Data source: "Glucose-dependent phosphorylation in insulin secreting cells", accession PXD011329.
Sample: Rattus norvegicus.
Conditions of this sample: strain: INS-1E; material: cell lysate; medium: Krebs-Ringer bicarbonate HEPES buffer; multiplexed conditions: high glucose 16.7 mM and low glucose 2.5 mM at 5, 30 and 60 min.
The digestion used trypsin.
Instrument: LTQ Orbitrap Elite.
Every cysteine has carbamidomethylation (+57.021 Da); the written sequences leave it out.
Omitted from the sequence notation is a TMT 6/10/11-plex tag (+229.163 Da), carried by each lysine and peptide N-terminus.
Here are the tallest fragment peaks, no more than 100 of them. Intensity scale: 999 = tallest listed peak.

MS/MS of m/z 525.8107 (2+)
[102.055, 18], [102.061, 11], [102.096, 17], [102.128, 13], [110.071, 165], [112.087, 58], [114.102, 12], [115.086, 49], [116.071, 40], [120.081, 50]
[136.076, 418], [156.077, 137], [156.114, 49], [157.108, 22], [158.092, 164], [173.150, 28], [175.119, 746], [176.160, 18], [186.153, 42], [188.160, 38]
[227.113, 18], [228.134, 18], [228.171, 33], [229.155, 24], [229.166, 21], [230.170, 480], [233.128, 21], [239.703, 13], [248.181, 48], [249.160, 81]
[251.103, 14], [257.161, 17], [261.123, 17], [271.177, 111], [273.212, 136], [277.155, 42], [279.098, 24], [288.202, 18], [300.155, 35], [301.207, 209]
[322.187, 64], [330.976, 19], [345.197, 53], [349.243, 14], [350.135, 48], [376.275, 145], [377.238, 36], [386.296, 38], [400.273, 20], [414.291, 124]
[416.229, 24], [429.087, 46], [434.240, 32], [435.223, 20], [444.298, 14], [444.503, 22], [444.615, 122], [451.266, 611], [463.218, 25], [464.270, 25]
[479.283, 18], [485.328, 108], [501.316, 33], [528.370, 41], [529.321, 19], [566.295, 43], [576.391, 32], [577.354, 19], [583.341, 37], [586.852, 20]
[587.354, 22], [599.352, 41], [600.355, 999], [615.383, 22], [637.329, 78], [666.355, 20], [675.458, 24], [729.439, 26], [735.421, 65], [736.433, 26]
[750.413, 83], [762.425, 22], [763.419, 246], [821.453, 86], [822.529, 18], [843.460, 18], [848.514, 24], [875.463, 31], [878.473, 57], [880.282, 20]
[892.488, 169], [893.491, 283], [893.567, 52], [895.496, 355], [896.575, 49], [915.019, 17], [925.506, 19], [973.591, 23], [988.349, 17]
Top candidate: ALADYIR
Assignment confidence: fair, 65%
Competing matches: AIADYLR - speculative, 35%
These differ only by I and L, which have the same mass.
Observed mass: 1049.607 Da
Fragment ions, taking the likeliest candidate:
- 112.087: R-NH3 immonium
- 136.076: Y immonium
- 157.108: y1-H2O
- 158.092: y1-NH3
- 175.119: y1
- 230.170: intact tag
- 249.160: int(YI-CO)
- 251.103: int(DY-CO)
- 271.177: y2-NH3
- 273.212: a1
- 277.155: int(YI)
- 279.098: int(DY)
- 288.202: y2
- 300.155: int(LAD)
- 301.207: b1
- 350.135: int(ADY)
- 386.296: a2
- 414.291: b2
- 434.240: y3-NH3
- 451.266: y3
- 463.218: int(LADY)
- 485.328: b3
- 566.295: y4
- 600.355: b4
- 637.329: y5
- 735.421: a5
- 750.413: y6
- 763.419: b5